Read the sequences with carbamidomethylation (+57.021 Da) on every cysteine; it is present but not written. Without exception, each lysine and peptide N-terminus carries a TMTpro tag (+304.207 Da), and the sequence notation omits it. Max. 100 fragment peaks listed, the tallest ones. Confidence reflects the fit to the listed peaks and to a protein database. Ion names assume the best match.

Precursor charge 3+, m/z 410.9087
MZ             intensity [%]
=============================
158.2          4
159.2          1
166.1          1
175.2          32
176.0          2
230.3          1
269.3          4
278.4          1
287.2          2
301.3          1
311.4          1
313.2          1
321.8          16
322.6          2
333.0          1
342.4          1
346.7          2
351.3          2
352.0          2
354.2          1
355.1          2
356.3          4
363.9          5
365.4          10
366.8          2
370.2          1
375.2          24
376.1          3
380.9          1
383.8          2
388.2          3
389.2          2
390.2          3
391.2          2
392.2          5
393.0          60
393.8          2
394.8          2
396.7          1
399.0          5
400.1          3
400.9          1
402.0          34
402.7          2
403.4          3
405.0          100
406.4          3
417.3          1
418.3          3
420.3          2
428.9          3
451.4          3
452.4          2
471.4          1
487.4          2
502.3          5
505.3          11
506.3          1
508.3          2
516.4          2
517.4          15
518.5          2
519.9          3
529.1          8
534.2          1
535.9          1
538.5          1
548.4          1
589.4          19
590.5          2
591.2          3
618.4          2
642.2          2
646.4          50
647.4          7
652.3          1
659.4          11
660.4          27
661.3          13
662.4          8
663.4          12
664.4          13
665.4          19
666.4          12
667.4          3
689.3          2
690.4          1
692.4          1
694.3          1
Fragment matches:
* 175.2 = y1+ +R
* 403.4 = y3+ +ID
* 502.3 = y4+ +V
* 589.4 = y5+ +S
* 363.9 = y6++ +H
* 505.3 = b2+ +TV
* 321.8 = b3++ +H
* 365.4 = b4++ +S
* 529.1 = b7++ +VID
* 405.0 = p-H2O+++
* 506.3 = b2+ isotope
* 590.5 = y5+ isotope
Interpretation: TVHSVIDR
Probability correct: 99%
Modifications: only the fixed ones | Elemental formula: C47[13C]7H92N14[15N]2O16 | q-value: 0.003 | Protein's organism: Homo sapiens | Observed mass: 1229.704 Da | Order not shown by the fragments: T1-V2, I6-D7

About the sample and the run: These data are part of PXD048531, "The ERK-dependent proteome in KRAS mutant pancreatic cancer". In terms of species, the sample is from Homo sapiens. Recorded for this sample: material: cultured cells; health: pancreatic ductal adenocarcinoma (KRAS mutant); extract: total peptides (global proteome); multiplexed conditions: SCH772984 1 uM vs vehicle (DMSO), 1 h and 24 h; fraction: 16. The proteins had been digested by trypsin. Instrument = Orbitrap Fusion Lumos; fragmentation = CID. Fragment tolerance: 0.5 m/z.